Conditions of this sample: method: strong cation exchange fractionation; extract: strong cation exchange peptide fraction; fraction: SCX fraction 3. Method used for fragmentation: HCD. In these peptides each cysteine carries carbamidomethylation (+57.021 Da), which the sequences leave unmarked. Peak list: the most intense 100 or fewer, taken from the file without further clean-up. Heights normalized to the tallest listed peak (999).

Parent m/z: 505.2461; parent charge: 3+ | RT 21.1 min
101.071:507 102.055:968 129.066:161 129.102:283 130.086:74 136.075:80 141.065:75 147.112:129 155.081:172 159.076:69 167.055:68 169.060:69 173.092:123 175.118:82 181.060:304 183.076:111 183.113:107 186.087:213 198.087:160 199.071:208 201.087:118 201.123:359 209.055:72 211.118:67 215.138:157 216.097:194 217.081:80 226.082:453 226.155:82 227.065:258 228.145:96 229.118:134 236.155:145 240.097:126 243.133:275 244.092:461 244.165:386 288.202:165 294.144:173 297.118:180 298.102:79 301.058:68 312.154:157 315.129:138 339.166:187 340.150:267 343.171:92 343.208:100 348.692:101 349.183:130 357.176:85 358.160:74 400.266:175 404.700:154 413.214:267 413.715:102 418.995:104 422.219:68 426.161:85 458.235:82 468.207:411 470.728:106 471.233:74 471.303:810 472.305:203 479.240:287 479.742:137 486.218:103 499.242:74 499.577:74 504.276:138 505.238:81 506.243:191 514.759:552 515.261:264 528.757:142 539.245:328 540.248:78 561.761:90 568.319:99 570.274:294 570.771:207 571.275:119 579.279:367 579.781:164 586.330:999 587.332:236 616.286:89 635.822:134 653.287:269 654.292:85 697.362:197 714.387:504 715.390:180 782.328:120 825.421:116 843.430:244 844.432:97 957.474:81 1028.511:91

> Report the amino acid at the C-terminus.
K (lysine).

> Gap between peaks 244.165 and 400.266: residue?
The spacing comes out at 156.101. That corresponds to arginine (R), residue mass 156.101.

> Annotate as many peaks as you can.
| m/z | ion |
|---|---|
| 147.11 | y1 |
| 244.17 | y2 |
| 400.27 | y3 |
| 471.30 | y4 |
| 236.16 | y4^2+ |
| 586.33 | y5 |
| 714.39 | y6 |
| 843.43 | y7 |
| 422.22 | y7^2+ |
| 957.47 | y8 |
| 479.24 | y8^2+ |
| 1028.51 | y9 |
| 514.76 | y9^2+ |
| 579.28 | y10^2+ |
| 635.82 | y11^2+ |
| 244.09 | b2 |
| 357.18 | b3 |
| 486.22 | b4 |
| 129.10 | y1-18 |
| 130.09 | y1-17 |
| 226.16 | y2-18 |
| 568.32 | y5-18 |
| 697.36 | y6-17 |
| 348.69 | y6-18^2+ |
| 349.18 | y6-17^2+ |
| 825.42 | y7-18 |
| 413.21 | y7-18^2+ |
| 470.73 | y8-17^2+ |
| 570.27 | y10-18^2+ |
| 226.08 | b2-18 |
| 227.07 | b2-17 |
| 339.17 | b3-18 |
| 340.15 | b3-17 |
| 468.21 | b4-18 |
| 539.25 | b5-18 |
| 653.29 | b6-18 |
| 782.33 | b7-18 |
| 101.07 | a1 |
| 216.10 | a2 |
| 499.24 | parent-18^3+ |
| 173.09 | int EA-28 |
| 183.08 | int EA-18 |
| 186.09 | int AN |
| 201.09 | int EA |
| 201.12 | int DL-28 |
| 215.14 | int LE-28 |
| 228.15 | int AR |
| 229.12 | int DL |
| 243.13 | int LE |
| 297.12 | int EAN-18 |
| 315.13 | int EAN |
| 343.17 | int DAR |
| 358.16 | int DLE |
| 471.23 | int QDAR |
| 102.06 | imm(E) |
| 413.72 | y7-18^2+ isotope |
| 472.31 | y4 isotope |
| 479.74 | y8^2+ isotope |
| 499.58 | parent-18^3+ isotope |
| 515.26 | y9^2+ isotope |
| 540.25 | b5-18 isotope |
| 570.77 | y10-18^2+ isotope |
| 571.28 | y10-18^2+ 2nd isotope |
| 579.78 | y10^2+ isotope |
| 587.33 | y5 isotope |
| 654.29 | b6-18 isotope |
| 715.39 | y6 isotope |
| 844.43 | y7 isotope |

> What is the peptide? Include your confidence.
QDLEANEQDARPK
Match probability: 99%
Other possibilities: none close

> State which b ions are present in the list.
b2, b3 and b4.